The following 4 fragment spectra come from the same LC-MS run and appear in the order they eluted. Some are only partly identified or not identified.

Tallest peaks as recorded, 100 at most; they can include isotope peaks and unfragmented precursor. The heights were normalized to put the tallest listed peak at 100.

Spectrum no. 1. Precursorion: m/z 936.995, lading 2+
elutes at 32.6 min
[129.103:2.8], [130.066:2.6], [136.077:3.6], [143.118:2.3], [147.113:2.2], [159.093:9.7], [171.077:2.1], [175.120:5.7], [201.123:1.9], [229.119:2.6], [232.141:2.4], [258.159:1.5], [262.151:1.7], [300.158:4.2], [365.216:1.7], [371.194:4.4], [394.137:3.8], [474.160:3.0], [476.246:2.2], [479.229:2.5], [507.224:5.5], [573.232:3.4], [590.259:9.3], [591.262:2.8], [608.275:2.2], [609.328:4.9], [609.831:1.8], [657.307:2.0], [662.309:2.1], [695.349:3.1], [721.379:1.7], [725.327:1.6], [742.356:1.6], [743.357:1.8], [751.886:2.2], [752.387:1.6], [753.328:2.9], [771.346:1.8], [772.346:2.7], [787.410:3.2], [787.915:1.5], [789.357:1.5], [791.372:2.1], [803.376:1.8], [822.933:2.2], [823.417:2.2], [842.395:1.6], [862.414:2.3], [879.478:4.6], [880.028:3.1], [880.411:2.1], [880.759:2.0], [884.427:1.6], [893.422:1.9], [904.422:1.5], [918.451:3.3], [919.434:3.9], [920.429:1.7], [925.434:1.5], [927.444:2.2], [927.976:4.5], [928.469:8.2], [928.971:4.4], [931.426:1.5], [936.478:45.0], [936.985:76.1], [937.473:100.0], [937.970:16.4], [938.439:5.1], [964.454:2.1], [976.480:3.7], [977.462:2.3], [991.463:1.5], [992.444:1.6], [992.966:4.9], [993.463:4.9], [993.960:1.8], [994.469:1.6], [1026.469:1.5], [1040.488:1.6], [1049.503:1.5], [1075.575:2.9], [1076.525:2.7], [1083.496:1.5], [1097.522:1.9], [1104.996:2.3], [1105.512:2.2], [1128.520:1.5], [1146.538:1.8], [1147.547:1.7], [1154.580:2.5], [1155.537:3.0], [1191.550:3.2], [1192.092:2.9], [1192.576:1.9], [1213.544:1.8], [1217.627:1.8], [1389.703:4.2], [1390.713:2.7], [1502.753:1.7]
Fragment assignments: 175.120 -> y1 +R, 476.246 -> y4 +TAE, 662.309 -> y6 +GE, 862.414 -> y8 +SL, 976.480 -> y9 +N, 1217.627 -> y11 +K(+14.02)V, 609.328 -> y11++, 1389.703 -> y13 +GD, 695.349 -> y13++, 1502.753 -> y14 +L, 751.886 -> y14++, 787.410 -> y15++ +A, 822.933 -> y16++ +A, 879.478 -> y17++ +L, 229.119 -> b2 +DL, 300.158 -> b3 +A, 371.194 -> b4 +A, 201.123 -> a2, 927.976 -> prec-H2O++, 928.469 -> prec-NH3++, 936.985 -> prec++, 609.831 -> y11++ iso1, 752.387 -> y14++ iso1, 787.915 -> y15++ iso1, 928.971 -> prec-NH3++ iso1, 1390.713 -> y13 iso1
Sequence: DLAALGDK(+14.02)VNSLGETAER, probability 0.85; alternatively something else, probability 0.15
Mods: methylation on K8
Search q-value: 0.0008
Protein's organism: Homo sapiens

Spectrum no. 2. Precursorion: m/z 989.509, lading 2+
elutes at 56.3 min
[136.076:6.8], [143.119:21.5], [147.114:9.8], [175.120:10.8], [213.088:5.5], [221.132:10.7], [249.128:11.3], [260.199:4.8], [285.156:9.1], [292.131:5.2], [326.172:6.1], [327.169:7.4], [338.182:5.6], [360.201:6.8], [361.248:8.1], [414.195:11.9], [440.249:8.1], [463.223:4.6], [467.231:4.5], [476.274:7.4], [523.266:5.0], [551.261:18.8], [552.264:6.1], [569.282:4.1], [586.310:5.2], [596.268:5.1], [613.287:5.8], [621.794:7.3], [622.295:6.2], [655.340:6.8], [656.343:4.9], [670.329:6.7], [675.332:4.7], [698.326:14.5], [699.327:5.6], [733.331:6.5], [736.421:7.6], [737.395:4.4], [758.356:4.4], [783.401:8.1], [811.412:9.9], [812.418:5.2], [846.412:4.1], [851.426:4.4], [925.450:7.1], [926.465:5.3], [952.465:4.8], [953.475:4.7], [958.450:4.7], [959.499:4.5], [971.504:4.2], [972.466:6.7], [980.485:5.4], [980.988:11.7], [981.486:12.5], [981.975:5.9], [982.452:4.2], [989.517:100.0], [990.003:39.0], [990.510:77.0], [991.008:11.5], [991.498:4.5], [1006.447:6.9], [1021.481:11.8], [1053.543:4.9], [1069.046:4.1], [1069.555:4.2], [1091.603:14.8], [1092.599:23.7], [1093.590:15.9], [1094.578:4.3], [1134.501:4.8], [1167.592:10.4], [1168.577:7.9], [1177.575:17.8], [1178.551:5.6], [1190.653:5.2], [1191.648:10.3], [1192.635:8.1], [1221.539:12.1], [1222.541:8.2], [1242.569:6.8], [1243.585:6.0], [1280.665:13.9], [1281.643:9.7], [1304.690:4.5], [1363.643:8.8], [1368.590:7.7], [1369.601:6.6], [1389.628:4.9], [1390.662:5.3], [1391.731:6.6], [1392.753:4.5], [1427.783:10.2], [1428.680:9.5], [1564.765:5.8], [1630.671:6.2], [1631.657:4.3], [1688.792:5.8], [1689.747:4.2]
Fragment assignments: 147.114 -> y1 +K, 260.199 -> y2 +I, 361.248 -> y3 +T, 476.274 -> y4 +D, 736.421 -> y6 +FL, 1053.543 -> y9 +TTD, 1167.592 -> y10 +N, 1280.665 -> y11 +L, 285.156 -> b2 +(+57.02)-LN, 414.195 -> b3 +E, 551.261 -> b4 +H, 698.326 -> b5 +F, 811.412 -> b6 +L, 925.450 -> b7 +N, 1242.569 -> b10 +TTD, 621.794 -> b10++, 1389.628 -> b11 +F, 613.287 -> b10-NH3++, 143.119 -> a1, 523.266 -> a4, 670.329 -> a5, 980.485 -> prec-H2O++, 980.988 -> prec-NH3++, 552.264 -> b4 iso1, 622.295 -> b10++ iso1, 699.327 -> b5 iso1, 812.418 -> b6 iso1, 981.486 -> prec-NH3++ iso1
Sequence: (+57.02)-LNEHFLNTTDFLDTIK, probability 0.90
Mods: carbamidomethylation on the N-terminus
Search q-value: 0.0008
Protein's organism: Homo sapiens

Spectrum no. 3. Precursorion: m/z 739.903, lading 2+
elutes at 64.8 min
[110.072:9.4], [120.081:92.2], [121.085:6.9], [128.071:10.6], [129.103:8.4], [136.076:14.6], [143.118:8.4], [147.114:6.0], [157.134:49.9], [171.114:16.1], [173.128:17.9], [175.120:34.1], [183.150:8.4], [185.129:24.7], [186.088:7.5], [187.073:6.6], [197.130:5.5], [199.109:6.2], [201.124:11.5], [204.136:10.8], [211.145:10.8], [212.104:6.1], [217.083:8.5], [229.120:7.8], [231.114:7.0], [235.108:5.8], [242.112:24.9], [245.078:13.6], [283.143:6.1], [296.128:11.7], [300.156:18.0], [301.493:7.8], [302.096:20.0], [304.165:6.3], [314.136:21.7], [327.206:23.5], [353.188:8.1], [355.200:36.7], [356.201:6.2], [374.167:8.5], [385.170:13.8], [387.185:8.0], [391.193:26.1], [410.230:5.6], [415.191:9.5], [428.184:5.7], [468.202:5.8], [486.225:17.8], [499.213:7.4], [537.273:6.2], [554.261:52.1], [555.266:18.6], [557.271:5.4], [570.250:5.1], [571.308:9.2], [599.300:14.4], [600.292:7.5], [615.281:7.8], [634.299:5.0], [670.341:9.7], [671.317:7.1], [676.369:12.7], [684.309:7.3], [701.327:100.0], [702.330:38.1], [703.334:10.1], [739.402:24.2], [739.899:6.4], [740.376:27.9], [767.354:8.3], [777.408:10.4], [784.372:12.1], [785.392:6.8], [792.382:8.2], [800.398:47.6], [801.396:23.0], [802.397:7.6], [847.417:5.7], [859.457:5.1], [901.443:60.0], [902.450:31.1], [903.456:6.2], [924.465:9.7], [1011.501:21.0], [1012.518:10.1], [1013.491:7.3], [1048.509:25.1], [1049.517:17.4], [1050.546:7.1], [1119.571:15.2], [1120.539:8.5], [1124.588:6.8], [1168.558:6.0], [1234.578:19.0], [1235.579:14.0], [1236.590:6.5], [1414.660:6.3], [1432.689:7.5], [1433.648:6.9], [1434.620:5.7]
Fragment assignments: 147.114 -> y1 +K, 204.136 -> y2 +G, 676.369 -> y7, 777.408 -> y8 +T, 924.465 -> y9 +F, 1011.501 -> y10 +S, 1124.588 -> y11 +L, 128.071 -> b1 +(+27.99)-V, 242.112 -> b2 +N, 355.200 -> b3 +L, 129.103 -> y1-H2O, 327.206 -> a3, 739.899 -> prec++, 374.167 -> GSTQ internal, 120.081 -> immonium F, 121.085 -> immonium F iso1, 356.201 -> b3 iso1
Sequence: (+27.99)-VNLLSFTGSTQVGK, probability 0.75; alternatively something else, probability 0.25

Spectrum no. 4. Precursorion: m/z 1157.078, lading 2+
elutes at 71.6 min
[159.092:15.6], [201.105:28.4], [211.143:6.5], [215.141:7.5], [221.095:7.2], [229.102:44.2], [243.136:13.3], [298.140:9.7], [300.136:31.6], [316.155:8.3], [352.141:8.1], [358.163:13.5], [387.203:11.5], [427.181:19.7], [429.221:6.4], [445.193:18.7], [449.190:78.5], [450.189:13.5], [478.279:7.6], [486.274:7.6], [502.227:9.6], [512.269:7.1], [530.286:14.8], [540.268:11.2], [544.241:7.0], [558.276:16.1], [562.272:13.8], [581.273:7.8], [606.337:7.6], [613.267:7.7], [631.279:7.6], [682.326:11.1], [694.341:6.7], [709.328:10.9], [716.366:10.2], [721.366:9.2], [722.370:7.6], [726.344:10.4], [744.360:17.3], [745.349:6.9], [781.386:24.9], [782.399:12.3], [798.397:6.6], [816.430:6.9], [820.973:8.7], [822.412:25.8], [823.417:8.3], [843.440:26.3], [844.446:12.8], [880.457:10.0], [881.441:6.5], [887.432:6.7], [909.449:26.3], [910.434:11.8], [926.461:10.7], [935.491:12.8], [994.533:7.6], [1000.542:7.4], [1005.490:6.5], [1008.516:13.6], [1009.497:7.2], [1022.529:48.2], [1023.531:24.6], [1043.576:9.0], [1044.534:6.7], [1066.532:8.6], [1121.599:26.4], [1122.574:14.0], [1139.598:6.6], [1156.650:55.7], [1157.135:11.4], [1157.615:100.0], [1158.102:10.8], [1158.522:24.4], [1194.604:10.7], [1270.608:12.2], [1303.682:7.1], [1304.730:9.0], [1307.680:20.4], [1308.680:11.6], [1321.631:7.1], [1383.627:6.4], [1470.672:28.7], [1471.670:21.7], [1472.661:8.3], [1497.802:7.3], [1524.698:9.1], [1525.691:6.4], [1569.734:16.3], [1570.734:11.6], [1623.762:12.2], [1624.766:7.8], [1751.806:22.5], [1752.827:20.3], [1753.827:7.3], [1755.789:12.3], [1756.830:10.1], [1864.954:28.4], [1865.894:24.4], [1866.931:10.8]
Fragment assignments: 221.095 -> y2 +AM, 352.141 -> y3 +M, 449.190 -> y4 +P, 562.272 -> y5 +L, 926.461 -> y8 +HVQ, 1270.608 -> y11 +TDQ, 243.136 -> b2 +LE, 358.163 -> b3 +D, 445.193 -> b4 +S, 558.276 -> b5 +L, 744.360 -> b6 +W, 843.440 -> b7 +V, 1864.954 -> b16, 909.449 -> y8-NH3, 427.181 -> b4-H2O, 540.268 -> b5-H2O, 726.344 -> b6-H2O, 215.141 -> a2, 530.286 -> a5, 716.366 -> a6, 298.140 -> DSL-H2O internal, 316.155 -> DSL internal, 387.203 -> SLW internal, 478.279 -> HVQL internal, 486.274 -> SLWV internal, 159.092 -> immonium W, 844.446 -> b7 iso1
Sequence: LEDSLWVSLTDQHVQLPMAM, probability 0.99
Mods: none
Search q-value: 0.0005
Protein's organism: Homo sapiens

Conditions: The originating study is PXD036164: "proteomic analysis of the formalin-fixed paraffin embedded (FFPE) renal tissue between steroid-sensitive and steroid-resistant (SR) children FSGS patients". Taxon: Homo sapiens. The digesting enzyme was trypsin. Acquired on Q Exactive HF with HCD.